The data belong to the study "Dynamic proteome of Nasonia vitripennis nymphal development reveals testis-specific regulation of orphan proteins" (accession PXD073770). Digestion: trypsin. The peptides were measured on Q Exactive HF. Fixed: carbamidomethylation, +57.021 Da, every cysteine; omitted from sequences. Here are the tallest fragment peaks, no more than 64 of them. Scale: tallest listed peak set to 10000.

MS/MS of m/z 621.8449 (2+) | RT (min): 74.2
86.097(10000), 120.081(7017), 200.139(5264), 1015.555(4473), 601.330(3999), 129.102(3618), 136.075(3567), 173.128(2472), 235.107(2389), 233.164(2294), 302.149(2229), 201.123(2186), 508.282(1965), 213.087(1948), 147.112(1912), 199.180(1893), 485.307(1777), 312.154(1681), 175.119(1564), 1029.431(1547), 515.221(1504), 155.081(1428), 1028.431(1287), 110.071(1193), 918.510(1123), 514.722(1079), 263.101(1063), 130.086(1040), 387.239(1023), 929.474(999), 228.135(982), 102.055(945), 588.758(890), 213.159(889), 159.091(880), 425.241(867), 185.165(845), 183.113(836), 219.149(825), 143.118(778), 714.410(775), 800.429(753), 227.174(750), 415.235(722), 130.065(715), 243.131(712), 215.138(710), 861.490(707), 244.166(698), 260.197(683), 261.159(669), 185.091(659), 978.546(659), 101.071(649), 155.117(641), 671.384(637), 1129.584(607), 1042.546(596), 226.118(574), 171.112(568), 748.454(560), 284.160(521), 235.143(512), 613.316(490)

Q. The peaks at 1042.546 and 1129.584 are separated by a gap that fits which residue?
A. The difference is 87.038, which corresponds to serine (S), residue mass 87.032.

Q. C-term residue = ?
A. Lysine, K.

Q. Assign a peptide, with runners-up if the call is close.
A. ISLEEWPQLK
Estimated confidence: 0.90

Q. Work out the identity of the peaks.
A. [(86.097, "immonium L/I"), (101.071, "immonium Q"), (102.055, "immonium E"), (129.102, "y1-H2O"), (130.086, "y1-NH3"), (147.112, "y1"), (159.091, "immonium W"), (173.128, "a2"), (183.113, "b2-H2O"), (201.123, "b2"), (260.197, "y2"), (425.241, "b4-H2O"), (485.307, "y4"), (671.384, "y5"), (800.429, "y6"), (929.474, "y7"), (1042.546, "y8"), (1129.584, "y9")]

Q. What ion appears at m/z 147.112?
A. m/z 147.112 corresponds to y1, i.e. the last residue (K), charge 1+.